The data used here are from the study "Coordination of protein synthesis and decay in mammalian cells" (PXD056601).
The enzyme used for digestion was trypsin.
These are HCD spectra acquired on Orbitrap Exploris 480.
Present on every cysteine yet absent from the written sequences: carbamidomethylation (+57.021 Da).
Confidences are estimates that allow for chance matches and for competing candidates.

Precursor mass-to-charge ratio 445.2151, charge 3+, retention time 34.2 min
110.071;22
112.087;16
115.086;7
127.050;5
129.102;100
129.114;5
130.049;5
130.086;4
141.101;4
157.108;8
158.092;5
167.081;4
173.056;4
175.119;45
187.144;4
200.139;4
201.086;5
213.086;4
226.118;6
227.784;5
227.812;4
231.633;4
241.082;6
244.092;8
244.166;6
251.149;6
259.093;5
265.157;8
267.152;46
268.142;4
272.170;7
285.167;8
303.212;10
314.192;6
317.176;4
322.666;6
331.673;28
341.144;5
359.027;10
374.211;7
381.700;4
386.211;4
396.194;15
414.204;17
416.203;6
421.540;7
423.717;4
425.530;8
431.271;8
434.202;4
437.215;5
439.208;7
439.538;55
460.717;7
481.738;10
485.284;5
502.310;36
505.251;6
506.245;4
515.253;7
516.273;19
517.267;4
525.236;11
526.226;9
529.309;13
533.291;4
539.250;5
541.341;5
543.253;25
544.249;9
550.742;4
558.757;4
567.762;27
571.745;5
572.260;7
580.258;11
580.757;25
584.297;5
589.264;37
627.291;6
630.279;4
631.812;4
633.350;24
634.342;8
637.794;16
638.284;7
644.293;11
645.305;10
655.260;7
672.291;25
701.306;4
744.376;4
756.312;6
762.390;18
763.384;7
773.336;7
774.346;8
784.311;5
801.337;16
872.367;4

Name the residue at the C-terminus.
It is arginine (R).

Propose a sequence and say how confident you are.
1) RQEEEEAMRR | secure

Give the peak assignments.
112.087 (immonium R-NH3), 129.114 (a1), 157.108 (y1-H2O), 158.092 (y1-NH3), 175.119 (y1), 201.086 (internal-EA), 231.633 (y3++), 241.082 (internal-EE-H2O), 259.093 (internal-EE), 267.152 (y4++), 268.142 (b2-NH3), 285.167 (b2), 314.192 (y2-NH3), 322.666 (y5-H2O++), 331.673 (y5++), 386.211 (a3), 396.194 (y6++), 414.204 (b3), 439.208 (parent-H2O+++), 439.538 (parent-NH3+++), 460.717 (y7++), 515.253 (a4), 516.273 (y4-NH3), 525.236 (y8++), 526.226 (b4-NH3), 533.291 (y4), 543.253 (b4), 571.745 (b9-NH3++), 580.258 (b9++), 580.757 (y9-NH3++), 589.264 (y9++), 644.293 (a5), 645.305 (y5-NH3), 655.260 (b5-NH3), 672.291 (b5), 773.336 (a6), 774.346 (y6-NH3), 784.311 (b6-NH3), 801.337 (b6), 872.367 (b7)
Likely co-fragmented peptide: AKGDAEEMAQRK [z=3] - 200.139 (b2), 303.212 (y2), 431.271 (y3), 502.310 (y4), 633.350 (y5), 701.306 (b7), 762.390 (y6)